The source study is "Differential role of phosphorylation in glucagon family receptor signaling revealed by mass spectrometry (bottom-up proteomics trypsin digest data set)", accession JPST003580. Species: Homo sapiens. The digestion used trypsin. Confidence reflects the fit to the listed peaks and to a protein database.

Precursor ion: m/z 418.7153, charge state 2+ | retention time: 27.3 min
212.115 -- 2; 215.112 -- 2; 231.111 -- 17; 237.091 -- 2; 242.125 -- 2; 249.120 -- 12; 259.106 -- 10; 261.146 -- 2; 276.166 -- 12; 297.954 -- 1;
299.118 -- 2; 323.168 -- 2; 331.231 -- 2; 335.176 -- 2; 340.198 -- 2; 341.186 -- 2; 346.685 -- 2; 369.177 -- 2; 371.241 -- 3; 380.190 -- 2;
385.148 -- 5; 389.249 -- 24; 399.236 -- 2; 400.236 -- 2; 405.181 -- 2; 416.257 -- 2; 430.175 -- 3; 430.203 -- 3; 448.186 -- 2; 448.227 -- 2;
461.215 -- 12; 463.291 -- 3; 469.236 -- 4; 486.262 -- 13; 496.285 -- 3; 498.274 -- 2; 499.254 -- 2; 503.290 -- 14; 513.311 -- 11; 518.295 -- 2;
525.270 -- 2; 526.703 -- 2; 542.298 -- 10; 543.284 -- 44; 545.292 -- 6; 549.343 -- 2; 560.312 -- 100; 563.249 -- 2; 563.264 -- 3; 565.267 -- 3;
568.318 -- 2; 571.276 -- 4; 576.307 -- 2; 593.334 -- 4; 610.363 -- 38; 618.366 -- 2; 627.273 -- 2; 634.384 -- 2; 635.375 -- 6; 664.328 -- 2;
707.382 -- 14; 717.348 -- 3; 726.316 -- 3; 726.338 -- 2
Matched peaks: y5 (560.31) | y5-NH3 (543.28) | y3 (389.25) | y6 (707.38) | y4 (503.29) | y4-NH3 (486.26) | a2 (249.12) | y2 (276.17) | y5-H2O (542.30) | b2-H2O (259.11) | y3-H2O (371.24) | b4-H2O (430.18)
Proposed peptide: EFGNLTR [firm]
Modifications: none | Theoretical neutral mass: 835.4188 Da | Explained intensity: 58% | Backbone bonds with an ion: 5 of 6 | Precursor neutral mass: 835.416 Da